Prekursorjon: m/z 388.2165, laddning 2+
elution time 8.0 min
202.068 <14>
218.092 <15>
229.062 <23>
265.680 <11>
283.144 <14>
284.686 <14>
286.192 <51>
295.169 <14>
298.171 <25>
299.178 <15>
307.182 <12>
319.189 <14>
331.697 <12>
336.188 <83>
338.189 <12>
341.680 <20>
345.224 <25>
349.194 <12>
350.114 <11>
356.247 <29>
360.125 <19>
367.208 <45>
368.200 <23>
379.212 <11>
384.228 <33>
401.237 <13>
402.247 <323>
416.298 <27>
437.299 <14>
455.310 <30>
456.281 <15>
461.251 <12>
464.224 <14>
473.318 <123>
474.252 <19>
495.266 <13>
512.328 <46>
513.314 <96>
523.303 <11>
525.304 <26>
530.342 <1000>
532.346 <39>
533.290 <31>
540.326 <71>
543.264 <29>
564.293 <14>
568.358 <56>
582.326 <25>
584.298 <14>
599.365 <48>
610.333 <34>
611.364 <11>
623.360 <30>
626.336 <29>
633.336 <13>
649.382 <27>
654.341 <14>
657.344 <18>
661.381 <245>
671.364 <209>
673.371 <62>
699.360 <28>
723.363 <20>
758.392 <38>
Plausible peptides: {"NMGGLRK": "99%"}
Modifications: none
Molecular formula: C31H58N12O9S
Calculated mass: 774.4170 Da
Precursor mass error: +1.8 ppm
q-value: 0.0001
Source protein: NADH dehydrogenase subunit L (SAMN05444388_101715, A0A1M5H5Y3)
Taxon: Flavobacterium johnsoniae
Measured neutral mass: 774.418 Da
Order not shown by the fragments: L5-K7
Matched peaks:
218.092 a2
229.062 b2-NH3
286.192 y2-NH3
379.212 parent-H2O(2+)
416.298 y3
455.310 y4-H2O
473.318 y4
513.314 y5-NH3
530.342 y5
661.381 y6

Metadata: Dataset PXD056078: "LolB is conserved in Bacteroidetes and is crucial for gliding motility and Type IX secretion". Sample organism: Flavobacterium johnsoniae. Digestion was done with trypsin. Instrument: timsTOF Pro.